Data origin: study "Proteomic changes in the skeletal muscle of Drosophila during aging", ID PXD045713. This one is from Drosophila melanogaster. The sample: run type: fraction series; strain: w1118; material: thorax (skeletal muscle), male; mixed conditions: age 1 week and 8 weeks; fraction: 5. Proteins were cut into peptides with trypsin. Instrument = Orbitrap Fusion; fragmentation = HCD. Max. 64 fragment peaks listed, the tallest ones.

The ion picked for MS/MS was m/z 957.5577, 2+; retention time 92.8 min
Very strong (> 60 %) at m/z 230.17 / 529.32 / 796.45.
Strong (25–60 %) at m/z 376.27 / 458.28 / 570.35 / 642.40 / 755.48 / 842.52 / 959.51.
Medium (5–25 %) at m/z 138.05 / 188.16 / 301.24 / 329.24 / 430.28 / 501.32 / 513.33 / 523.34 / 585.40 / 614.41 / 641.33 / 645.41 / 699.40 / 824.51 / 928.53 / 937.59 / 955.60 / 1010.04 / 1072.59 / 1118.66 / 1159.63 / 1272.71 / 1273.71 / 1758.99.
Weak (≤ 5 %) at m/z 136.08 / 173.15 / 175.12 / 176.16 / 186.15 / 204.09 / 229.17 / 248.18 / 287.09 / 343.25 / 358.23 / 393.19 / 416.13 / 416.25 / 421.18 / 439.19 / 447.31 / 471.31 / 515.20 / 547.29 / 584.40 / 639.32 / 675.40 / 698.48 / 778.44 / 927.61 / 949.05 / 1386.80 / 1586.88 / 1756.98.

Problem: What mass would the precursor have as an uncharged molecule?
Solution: M = (m/z − 1.00728) × 2 = 1913.101 Da.

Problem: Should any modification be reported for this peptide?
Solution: Yes, this peptide carries a TMT 6/10/11-plex tag on the N-terminus and a TMT 6/10/11-plex tag on K13.

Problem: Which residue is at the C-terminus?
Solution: K (lysine).

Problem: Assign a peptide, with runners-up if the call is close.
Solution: [+229.1629]-VEAILSIYPEGHK[+229.1629]
Chance of being right: 99%

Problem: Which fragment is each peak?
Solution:
- 136.08: immonium Y
- 230.17: tag ion
- 301.24: a1
- 329.24: b1
- 376.27: y1
- 421.18: internal PEGH
- 430.28: a2
- 458.28: b2
- 501.32: a3
- 513.33: y2
- 529.32: b3
- 570.35: y3
- 614.41: a4
- 642.40: b4
- 699.40: y4
- 755.48: b5
- 778.44: y5-H2O
- 796.45: y5
- 824.51: b6-H2O
- 842.52: b6
- 927.61: a7
- 937.59: b7-H2O
- 955.60: b7
- 959.51: y6
- 1072.59: y7
- 1118.66: b8
- 1159.63: y8
- 1272.71: y9
- 1273.71: y9 isotope

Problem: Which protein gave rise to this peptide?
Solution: GH08937p (ND-24, Q7JYN2), residues 83 to 95.

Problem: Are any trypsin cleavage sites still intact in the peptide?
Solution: No.